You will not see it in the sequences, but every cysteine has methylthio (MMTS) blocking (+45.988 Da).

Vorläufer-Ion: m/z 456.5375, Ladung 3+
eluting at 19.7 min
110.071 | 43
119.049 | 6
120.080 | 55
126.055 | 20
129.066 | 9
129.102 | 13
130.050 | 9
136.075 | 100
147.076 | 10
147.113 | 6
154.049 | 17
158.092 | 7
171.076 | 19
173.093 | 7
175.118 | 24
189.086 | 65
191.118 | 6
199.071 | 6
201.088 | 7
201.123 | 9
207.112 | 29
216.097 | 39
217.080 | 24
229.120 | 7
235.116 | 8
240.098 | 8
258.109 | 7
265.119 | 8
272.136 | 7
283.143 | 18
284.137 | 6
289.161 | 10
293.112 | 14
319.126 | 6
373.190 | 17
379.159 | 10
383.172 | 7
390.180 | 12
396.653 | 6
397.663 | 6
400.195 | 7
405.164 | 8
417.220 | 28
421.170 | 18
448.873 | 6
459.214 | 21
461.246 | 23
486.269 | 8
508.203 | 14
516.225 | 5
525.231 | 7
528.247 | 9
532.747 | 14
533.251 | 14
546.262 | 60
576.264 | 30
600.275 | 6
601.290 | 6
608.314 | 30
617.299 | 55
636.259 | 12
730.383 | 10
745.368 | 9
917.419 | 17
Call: SESFGDHFSQAR
Confidence: 0.99
Elemental formula: C58H82N18O21; Calculated monoisotopic mass: 1366.5902 Da; Share of listed intensity explained: 39%; Order not fixed by the main ion series: S1-E2, S9-A11
Annotation: imm H = 110.07, imm F = 120.08, y1-NH3 = 158.09, y1 = 175.12, a2 = 189.09, b2-H2O = 199.07, b2 = 217.08, y6^2 = 373.19, ESFG internal = 421.17, y8^2 = 459.21, y4 = 461.25, b5 = 508.20, y9^2 = 532.75, y9^2 M+1 = 533.25, y10^2 = 576.26, y5 = 608.31, y6 = 745.37, y8 = 917.42

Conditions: Protein cleavage by trypsin. The measurements used Orbitrap Exploris 480 as the mass spectrometer and HCD for fragmentation.